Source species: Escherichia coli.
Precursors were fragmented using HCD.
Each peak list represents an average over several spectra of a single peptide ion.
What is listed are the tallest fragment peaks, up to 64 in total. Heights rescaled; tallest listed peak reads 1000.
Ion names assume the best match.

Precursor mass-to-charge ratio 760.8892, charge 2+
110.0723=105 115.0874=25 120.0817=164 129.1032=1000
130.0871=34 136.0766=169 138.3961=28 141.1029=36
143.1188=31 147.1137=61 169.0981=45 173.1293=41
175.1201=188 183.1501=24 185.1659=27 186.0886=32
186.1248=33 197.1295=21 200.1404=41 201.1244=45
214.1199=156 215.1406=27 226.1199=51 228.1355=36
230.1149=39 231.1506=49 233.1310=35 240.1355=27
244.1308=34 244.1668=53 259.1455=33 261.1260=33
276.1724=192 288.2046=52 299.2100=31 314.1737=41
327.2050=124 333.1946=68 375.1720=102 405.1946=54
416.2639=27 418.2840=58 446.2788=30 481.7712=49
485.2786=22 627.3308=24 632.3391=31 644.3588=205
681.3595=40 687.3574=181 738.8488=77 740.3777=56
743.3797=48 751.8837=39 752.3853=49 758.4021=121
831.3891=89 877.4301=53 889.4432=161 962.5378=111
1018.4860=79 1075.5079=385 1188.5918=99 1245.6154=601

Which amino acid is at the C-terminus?
The residue is arginine (R).

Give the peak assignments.
120.0817,F immonium
175.1201,y(1)
186.1248,internal KG
228.1355,internal GLG
259.1455,b(2)-NH3
276.1724,b(2)
288.2046,y(2)
299.2100,internal KGL
333.1946,b(3)
416.2639,y(3)
418.2840,a(4)
446.2788,b(4)
627.3308,y(5)-NH3
632.3391,b(6)
644.3588,y(5)
687.3574,y(12)++
751.8837,parent-H2O++
752.3853,parent-NH3++
758.4021,y(6)
877.4301,b(8)
889.4432,y(7)
1018.4860,y(8)
1075.5079,y(9)
1188.5918,y(10)
1245.6154,y(11)

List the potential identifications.
FKGLGEMNPMQLR - 0.99

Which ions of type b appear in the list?
b2, b3, b4, b6 and b8.

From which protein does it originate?
DNA topoisomerase 4 subunit B (parE, P20083), residues 563 to 575.

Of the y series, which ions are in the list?
y1, y2, y3, y5, y6, y7, y8, y9, y10, y11 and y12.

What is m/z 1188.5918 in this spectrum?
The annotation at m/z 1188.5918 is y(10), which stands for the last 10 residues (LGEMNPMQLR), charge 1+.